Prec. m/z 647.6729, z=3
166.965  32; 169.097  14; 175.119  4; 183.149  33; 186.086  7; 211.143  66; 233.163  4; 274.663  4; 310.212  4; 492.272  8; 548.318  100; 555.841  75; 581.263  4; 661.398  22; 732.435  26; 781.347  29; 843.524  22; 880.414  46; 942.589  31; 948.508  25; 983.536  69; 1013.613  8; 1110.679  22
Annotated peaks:
| m/z | ion |
|---|---|
| 175.119 | y1 +R |
| 548.318 | y4 +PYI |
| 274.663 | y4²⁺ |
| 661.398 | y5 +L |
| 732.435 | y6 +A |
| 948.508 | y8 +SE |
| 581.263 | b6 |
| 781.347 | b8 +AE |
| 880.414 | b9 +V |
Leading candidate: DAASHVAEVLSEALPYIR, 0.90
Modified residues: none; Theoretical neutral mass: 1940.0003 Da; Precursor mass error: -1.8 ppm; Bonds covered: 8 of 17; From protein: Acetylglutamate kinase (argB, P59300); Location: 6-23; Order not shown by the fragments: D1-V6, A7-E8, S11-E12, P15-I17

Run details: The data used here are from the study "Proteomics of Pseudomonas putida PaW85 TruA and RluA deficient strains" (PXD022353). Sample species: Pseudomonas putida KT2440. Cells grown in M9 glucose + casamino acids to mid-log (OD580 ~1.0); whole-cell proteome trypsin digested; label-free LC-MS/MS on Agilent 1200 nanoLC with LTQ Orbitrap XL; MaxQuant/Perseus quantification. The sample: strain: PaW85 (KT2440 isogenic); material: whole cells; genotype: rluA deletion; medium: M9 glucose + casamino acids; time: mid-log phase. The proteins were cleaved with trypsin. MS instrument: LTQ Orbitrap XL.